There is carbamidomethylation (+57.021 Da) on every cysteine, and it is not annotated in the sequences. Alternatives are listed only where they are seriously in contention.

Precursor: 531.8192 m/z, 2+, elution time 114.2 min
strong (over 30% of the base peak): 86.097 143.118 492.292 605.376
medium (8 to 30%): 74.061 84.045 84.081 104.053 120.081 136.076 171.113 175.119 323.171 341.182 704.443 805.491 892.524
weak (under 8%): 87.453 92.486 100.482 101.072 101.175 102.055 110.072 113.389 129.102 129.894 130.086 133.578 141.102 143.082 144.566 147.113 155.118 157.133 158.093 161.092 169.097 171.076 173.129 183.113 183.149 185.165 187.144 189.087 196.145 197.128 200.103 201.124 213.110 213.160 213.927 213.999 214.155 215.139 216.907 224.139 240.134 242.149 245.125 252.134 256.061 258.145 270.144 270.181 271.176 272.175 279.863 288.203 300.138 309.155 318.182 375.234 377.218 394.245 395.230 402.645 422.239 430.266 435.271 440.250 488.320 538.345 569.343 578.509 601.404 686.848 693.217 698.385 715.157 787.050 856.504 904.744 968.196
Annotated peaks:
175.119 → y(1)
288.203 → y(2)
435.271 → y(3)
492.292 → y(4)
605.376 → y(5)
704.443 → y(6)
805.491 → y(7)
892.524 → y(8)
171.113 → b(2)
258.145 → b(3)
158.093 → y(1)-NH3
271.176 → y(2)-NH3
394.245 → y(7)-H2O++
240.134 → b(3)-H2O
341.182 → b(4)-H2O
440.250 → b(5)-H2O
143.118 → a(2)
161.092 → int ST-CO
171.076 → int ST-H2O
173.129 → int LS-CO
183.113 → int LS-H2O
185.165 → int VI-CO
189.087 → int ST
201.124 → int LS
213.160 → int VI
270.181 → int VIG
318.182 → int IGF
74.061 → immonium T
86.097 → immonium L/I
120.081 → immonium F
Best candidate: GLSTVIGFLR
Certainty: 0.99
Calculated monoisotopic mass: 1061.6233 Da | Error: +0.5 ppm | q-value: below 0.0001 | Organism: Dicentrarchus labrax

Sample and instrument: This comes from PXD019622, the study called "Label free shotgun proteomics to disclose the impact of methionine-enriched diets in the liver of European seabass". The specimen is from Dicentrarchus labrax. Recorded for this sample: material: liver; time: 85 days of feeding. Protease used: trypsin. Instrument used: Q Exactive.